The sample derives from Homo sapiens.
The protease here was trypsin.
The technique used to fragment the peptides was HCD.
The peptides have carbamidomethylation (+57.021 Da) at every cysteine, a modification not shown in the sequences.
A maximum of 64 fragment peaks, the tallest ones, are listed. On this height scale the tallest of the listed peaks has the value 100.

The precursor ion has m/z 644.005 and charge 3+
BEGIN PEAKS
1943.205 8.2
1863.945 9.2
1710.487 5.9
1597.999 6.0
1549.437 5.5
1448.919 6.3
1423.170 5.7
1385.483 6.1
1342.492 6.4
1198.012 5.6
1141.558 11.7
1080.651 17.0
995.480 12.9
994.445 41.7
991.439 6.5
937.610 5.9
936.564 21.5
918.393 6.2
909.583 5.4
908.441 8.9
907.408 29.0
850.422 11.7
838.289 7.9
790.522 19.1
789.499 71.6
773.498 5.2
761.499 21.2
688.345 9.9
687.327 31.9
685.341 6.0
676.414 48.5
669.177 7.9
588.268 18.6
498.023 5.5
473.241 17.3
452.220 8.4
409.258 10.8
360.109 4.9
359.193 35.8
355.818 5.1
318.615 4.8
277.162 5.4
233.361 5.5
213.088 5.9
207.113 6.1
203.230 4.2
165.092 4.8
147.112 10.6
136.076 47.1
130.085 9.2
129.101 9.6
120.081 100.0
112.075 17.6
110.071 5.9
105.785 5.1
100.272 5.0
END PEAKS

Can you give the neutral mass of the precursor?
It comes to 1928.993 Da, via (m/z − 1.00728) × 3.

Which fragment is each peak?
112.075: a1 | 120.081: imm(F) | 129.101: y1-H2O | 130.085: y1-NH3 | 136.076: imm(Y) | 147.112: y1 | 213.088: int(PD) | 359.193: y3 | 409.258: b3 | 473.241: y4 | 588.268: y5 | 676.414: b6 | 687.327: y6 | 761.499: a7 | 789.499: b7 | 907.408: y8 | 936.564: b8 | 994.445: y9

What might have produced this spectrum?
* [+42.0106]-PIRPIGIFSGYVDNPDK: 99%